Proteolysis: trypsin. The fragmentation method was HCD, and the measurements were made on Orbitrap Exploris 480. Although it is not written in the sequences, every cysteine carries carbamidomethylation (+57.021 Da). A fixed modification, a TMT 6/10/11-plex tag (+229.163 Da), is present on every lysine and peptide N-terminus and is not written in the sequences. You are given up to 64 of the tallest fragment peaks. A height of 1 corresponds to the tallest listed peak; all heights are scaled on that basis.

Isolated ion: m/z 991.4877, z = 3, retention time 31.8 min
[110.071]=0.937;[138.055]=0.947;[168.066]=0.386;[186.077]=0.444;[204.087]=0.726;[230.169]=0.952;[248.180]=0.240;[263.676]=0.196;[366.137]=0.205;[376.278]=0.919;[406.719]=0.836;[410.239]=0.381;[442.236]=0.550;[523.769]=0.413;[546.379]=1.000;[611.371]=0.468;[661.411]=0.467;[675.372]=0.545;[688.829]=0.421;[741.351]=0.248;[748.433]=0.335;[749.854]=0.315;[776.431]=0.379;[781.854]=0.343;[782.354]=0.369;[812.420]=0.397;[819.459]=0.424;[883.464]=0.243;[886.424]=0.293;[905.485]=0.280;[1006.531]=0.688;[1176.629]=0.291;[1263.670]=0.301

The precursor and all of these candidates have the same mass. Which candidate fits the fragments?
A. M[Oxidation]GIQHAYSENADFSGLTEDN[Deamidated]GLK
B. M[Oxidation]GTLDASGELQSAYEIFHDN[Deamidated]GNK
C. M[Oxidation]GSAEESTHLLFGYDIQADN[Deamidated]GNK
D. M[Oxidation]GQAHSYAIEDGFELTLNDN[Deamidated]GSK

Answer: A
Ion types: b and y; matched: 16 for A, 1 for B, 1 for C and 1 for D.

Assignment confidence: 99%
Fragment assignments:
y1 +K: 376.28
y3 +GL: 546.38
y4 +N[Deamidated]: 661.41
y5 +D: 776.43
y6 +E: 905.49
y7 +T: 1006.53
y9 +GL: 1176.63
y10 +S: 1263.67
b4: 675.37
b5 +H: 812.42
b5 2+: 406.72
b6 +A: 883.46
b6 2+: 442.24
b7 2+ +Y: 523.77
b10 2+ +SEN: 688.83
b12 2+ +AD: 781.85
b4-CH4SO: 611.37
b5-CH4SO: 748.43
H immonium: 110.07
whole tag: 230.17
b12 2+ iso1: 782.35